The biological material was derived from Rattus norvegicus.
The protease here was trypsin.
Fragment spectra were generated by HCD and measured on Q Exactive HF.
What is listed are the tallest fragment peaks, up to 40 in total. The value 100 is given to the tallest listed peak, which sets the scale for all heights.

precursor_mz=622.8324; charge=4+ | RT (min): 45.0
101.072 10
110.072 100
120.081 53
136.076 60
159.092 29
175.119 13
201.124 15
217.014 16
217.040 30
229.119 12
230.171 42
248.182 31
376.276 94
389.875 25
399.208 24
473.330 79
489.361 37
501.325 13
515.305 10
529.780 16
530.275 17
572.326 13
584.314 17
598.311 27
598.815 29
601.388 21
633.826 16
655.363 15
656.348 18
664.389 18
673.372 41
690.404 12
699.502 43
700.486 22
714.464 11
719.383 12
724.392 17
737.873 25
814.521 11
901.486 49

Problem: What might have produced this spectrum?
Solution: {"[TMT6plex]-DLGGTLDLYDTDEHLQPK[TMT6plex]": "very high"}

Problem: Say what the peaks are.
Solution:
- 101.07: imm(Q)
- 110.07: imm(H)
- 136.08: imm(Y)
- 201.12: internal LD-CO
- 229.12: internal LD
- 230.17: cleaved tag
- 376.28: y1
- 473.33: y2
- 515.31: b3
- 572.33: b4
- 601.39: y3
- 655.36: b5-H2O
- 656.35: y9^2
- 673.37: b5
- 714.46: y4
- 737.87: y10^2
- 901.49: b7

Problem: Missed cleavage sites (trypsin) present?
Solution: Missed cleavages: none.

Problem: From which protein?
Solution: Prolyl 3-hydroxylase OGFOD1 (Ogfod1, A0ABK0M6J4), residues 177 to 194.

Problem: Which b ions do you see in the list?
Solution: b3, b4, b5 and b7.

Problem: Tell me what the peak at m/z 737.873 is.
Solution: The peak at m/z 737.873 is the ion y10^2, which here means the last 10 residues (YDTDEHLQPK), charge 2+.